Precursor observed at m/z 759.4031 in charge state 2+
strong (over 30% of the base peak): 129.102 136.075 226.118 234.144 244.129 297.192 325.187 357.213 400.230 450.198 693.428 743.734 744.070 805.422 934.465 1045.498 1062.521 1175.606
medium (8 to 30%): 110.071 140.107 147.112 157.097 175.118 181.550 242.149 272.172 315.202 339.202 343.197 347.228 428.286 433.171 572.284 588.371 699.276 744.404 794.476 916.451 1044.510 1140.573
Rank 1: VGSVLQEGC[Carbamidomethyl]GK[Propionyl]ISK, good
Modifications: carbamidomethylation on C9 and propionylation on K11
Calculated monoisotopic mass: 1516.7919 Da
Precursor mass error: -0.2 ppm
Bonds covered: 10 of 13
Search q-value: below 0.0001
Protein: Succinate dehydrogenase [ubiquinone] flavoprotein subunit, mitochondrial (SDHA, P31040)
Location: 528-541
Organism: Homo sapiens
Annotation: 129.102 [a2]; 147.112 [y1]; 157.097 [b2]; 226.118 [b3-18]; 234.144 [y2]; 242.149 [internal LQ]; 244.129 [b3]; 315.202 [a4]; 325.187 [b4-18]; 343.197 [b4]; 347.228 [y3]; 357.213 [internal GSVL]; 588.371 [y5]; 805.422 [y7]; 916.451 [y8-18]; 934.465 [y8]; 1044.510 [y9-18]; 1045.498 [y9-17]; 1062.521 [y9]; 1175.606 [y10]

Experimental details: Organisms in this study: Escherichia coli and Homo sapiens. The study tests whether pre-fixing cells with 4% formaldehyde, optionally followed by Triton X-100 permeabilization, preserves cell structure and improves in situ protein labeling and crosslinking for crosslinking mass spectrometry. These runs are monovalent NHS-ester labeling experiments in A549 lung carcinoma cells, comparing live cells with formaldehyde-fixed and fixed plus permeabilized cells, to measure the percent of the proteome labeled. Sample details: strain: A549; material: cells; treatment: no fixation; dose: 1 mM labeling reagent; time: 30 min labeling; medium: Ham's F-12K with 10% FBS. Digestion was done with trypsin. Instrument: Orbitrap Eclipse; fragmentation: HCD.